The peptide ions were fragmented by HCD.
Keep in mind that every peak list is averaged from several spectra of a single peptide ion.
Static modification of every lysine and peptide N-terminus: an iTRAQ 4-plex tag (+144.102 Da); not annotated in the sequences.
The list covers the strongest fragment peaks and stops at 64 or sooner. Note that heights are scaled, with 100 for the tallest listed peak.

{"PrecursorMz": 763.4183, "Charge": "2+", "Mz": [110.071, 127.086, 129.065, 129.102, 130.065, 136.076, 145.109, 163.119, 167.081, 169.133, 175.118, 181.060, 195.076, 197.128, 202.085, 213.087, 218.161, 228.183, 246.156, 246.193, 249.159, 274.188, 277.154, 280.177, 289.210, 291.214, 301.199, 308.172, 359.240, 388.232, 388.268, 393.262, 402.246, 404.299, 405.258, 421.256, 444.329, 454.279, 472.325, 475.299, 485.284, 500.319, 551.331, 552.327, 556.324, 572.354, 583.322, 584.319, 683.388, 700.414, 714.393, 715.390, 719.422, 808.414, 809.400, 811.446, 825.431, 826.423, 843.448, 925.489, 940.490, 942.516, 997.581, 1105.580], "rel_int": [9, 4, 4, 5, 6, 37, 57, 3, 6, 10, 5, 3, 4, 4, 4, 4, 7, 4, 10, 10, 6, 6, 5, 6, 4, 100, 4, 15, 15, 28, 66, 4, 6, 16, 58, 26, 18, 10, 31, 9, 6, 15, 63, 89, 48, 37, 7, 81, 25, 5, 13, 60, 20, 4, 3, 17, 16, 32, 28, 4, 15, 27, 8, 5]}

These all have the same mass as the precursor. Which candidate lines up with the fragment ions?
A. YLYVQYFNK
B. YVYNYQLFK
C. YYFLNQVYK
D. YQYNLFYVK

A. Matching b and y ions: 12 for A, 2 for B, 3 for C and 4 for D.

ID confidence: 99%
Interpreted peaks: 136.076: immonium Y; 145.109: whole tag; 249.159: int LY-CO; 274.188: y1-NH3; 277.154: int LY; 280.177: a1; 291.214: y1; 308.172: b1; 388.232: y2-NH3; 393.262: a2; 405.258: y2; 421.256: b2; 552.327: y3; 556.324: a3; 584.319: b3; 683.388: b4; 715.390: y4; 811.446: b5; 826.423: y5-NH3; 843.448: y5; 925.489: y6-NH3; 942.516: y6; 1105.580: y7